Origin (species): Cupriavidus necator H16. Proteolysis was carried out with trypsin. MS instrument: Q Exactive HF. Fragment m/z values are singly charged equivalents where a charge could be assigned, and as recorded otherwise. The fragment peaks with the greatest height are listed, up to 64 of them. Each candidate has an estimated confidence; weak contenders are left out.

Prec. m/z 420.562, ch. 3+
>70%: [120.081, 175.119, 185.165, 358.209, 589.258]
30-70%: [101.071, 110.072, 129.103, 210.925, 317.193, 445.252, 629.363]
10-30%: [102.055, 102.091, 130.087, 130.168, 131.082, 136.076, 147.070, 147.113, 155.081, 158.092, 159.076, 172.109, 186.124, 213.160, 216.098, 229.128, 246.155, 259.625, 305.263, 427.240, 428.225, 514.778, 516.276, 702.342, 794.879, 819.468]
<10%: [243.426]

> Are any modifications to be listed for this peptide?
No reportable modification.

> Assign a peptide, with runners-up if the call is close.
1. TTRDDLLQAAR (prob. 0.99)

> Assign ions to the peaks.
101.071 imm Q, 158.092 y1-17, 175.119 y1, 229.128 y2-17, 246.155 y2, 317.193 y3, 427.240 y4-18, 428.225 y4-17, 445.252 y4, 589.258 b5, 702.342 b6

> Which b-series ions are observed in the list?
b5 and b6.

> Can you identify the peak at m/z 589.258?
Peak m/z 589.258 -> b5: the first 5 residues (TTRDD), charge 1+.

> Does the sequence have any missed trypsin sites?
Missed sites: 1, after R3.

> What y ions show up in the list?
y1, y2, y3 and y4.